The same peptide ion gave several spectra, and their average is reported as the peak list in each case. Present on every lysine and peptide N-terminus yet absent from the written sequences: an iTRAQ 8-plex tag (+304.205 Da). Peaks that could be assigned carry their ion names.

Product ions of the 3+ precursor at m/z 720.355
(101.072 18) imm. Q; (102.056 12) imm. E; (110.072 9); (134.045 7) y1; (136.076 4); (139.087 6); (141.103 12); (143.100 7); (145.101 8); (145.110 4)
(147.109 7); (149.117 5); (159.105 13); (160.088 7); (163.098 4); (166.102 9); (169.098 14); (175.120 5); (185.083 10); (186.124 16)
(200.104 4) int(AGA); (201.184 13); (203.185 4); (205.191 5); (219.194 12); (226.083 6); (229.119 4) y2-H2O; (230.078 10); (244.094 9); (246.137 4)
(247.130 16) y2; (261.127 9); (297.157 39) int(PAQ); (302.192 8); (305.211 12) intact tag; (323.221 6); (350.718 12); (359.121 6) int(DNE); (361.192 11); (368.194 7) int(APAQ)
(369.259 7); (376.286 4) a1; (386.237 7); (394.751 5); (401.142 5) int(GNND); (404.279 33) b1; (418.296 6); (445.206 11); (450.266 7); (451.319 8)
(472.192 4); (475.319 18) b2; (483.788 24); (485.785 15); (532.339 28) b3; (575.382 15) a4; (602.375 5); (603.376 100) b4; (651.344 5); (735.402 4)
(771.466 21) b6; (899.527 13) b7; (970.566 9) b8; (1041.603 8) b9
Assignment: VAGAPAQAAGNNDLDNELD
How sure: 0.99
Mods: only the fixed ones | Bonds covered: 10 of 18 | From protein: PTS system mannose-specific EIIC component (manY, P69801) | Order not shown by the fragments: P5-A6, G10-E17

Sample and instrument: The sample was obtained from Escherichia coli. Fragmentation mode: HCD.